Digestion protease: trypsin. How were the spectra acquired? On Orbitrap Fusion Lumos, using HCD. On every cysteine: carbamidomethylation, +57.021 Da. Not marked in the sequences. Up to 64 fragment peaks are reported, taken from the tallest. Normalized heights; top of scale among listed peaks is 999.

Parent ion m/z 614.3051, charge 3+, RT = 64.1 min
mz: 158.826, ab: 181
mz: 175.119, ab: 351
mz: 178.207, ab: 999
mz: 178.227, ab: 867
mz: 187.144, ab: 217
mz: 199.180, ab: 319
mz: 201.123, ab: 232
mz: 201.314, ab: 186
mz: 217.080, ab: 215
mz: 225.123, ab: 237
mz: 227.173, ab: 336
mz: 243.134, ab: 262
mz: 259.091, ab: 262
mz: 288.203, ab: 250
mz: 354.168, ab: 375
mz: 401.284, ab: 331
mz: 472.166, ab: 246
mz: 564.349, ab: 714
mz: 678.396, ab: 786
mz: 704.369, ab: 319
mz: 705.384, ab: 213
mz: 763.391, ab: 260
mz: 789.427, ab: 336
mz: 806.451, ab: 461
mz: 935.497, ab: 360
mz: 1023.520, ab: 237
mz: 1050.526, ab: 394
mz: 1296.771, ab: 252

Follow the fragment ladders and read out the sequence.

The precursor, m/z 614.3051 with charge state 3+, has neutral mass 1839.893 Da.

Reading from the C-terminal end, the y series starts at water plus a proton (19.018):
y1 175.119: +156.101 = R
y2 288.203: +113.084 = L/I
y3 401.284: +113.081 = L/I
y4 564.349: +163.065 = Y
y5 678.396: +114.047 = N
y6 806.451: +128.055 = Q
y7 935.497: +129.046 = E
y8 1050.526: +115.029 = D
Delta mass, final y ion to intact peptide (MH+): 790.37 = residues left unassigned

Combined: [790.37]DEQNYLLR. These steps give only the mass of each gap. L stands for leucine or isoleucine, which have the same mass.

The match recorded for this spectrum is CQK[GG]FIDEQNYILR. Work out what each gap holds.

C[Carbamidomethyl]QK[GG]FI accounts for the 790.37 gap (calc. 790.380).
Calculated mass 1839.894 Da; observed 1839.893 Da.

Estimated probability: 0.99
Peak annotations:
  678.396 y5
  564.349 y4
  806.451 y6
  1050.526 y8
  935.497 y7
  175.119 y1
  789.427 y6-NH3
  401.284 y3
  288.203 y2